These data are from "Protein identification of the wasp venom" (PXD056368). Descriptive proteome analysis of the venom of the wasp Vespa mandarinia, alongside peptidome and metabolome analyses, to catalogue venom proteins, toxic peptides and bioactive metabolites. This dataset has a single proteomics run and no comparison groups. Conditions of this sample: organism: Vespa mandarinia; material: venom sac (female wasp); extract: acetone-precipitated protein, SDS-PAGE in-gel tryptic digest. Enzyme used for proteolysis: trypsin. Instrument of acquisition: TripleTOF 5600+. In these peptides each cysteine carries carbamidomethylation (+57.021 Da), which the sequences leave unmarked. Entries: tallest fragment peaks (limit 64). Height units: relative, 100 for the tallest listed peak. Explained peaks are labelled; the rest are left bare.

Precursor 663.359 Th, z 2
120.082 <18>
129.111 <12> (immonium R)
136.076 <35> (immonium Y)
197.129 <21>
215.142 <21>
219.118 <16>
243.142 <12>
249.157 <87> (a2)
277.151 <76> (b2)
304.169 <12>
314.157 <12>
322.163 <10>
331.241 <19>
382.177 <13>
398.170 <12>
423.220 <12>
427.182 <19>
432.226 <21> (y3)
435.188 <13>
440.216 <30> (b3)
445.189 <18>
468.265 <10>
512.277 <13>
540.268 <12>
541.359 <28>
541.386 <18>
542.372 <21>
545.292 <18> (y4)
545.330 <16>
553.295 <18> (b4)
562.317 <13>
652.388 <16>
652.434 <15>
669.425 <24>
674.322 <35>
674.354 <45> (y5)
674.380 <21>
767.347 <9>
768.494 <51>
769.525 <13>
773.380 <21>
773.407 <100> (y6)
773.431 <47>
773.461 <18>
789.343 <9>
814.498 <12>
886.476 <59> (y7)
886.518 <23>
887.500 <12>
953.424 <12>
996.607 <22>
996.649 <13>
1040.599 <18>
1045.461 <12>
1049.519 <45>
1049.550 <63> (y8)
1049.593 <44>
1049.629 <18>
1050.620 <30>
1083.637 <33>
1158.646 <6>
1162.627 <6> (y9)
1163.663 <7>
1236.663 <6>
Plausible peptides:
1. YLYLVELQER (prob. 0.99)
PTMs: none
Formula: C62H96N14O18
Calculated mass: 1324.7027 Da
Intensity explained: 38%
Cleavages seen: 7 of 9
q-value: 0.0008
Precursor neutral mass: 1324.703 Da